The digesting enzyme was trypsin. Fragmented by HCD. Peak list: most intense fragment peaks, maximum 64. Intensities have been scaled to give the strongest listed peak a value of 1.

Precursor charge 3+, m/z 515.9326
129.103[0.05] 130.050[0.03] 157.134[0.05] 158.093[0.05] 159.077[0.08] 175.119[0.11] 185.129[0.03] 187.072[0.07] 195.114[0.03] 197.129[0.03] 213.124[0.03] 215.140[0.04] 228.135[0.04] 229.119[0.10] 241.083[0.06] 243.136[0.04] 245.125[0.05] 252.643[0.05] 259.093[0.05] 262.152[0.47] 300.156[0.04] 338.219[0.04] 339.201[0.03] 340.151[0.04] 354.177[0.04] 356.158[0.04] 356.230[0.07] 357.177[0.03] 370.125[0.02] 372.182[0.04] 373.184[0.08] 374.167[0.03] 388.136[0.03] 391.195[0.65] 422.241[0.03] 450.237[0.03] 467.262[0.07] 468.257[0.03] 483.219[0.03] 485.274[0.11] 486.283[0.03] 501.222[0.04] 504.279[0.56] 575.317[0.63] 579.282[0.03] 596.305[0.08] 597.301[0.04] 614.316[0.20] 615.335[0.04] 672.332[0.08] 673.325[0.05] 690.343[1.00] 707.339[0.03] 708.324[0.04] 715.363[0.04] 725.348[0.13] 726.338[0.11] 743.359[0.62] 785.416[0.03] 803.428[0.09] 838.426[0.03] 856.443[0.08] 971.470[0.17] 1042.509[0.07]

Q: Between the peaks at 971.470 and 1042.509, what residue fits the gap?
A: Between the peaks lies a gap of 71.039, matching alanine (A), for which the residue mass is 71.037.

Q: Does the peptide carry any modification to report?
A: Affirmative: deamidation on Q4.

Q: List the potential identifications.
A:
1. KNLQ[Deamidated]EEIDALESR (confident)

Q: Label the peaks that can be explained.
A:
690.343 y6
391.195 y3
575.317 y5
743.359 b6
504.279 y4
262.152 y2
614.316 b5
971.470 b8
725.348 b6-18
175.119 y1
726.338 b6-17
485.274 b4
229.119 int. ID
803.428 y7
672.332 y6-18
373.184 y3-18
856.443 b7
596.305 b5-18
159.077 int. DA-28
356.230 b3
187.072 int. DA
1042.509 b9
467.262 b4-18
241.083 int. Q[Deamidated]E-18
157.134 int. AL-28
259.093 int. Q[Deamidated]E
245.125 y2-17
158.093 y1-17
252.643 y4^2+
300.156 int. IDA
372.182 b6^2+
715.363 a6
215.140 int. LQ[Deamidated]-28
243.136 int. LQ[Deamidated]
228.135 int. NL
501.222 int. LQ[Deamidated]EE
338.219 b3-18
374.167 y3-17
339.201 b3-17
388.136 int. Q[Deamidated]EE
357.177 int. NLQ[Deamidated]
185.129 int. AL
838.426 b7-18
785.416 y7-18
370.125 int. Q[Deamidated]EE-18

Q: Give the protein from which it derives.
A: Prefoldin subunit 4 (PFDN4, Q9NQP4), residues 92 to 104.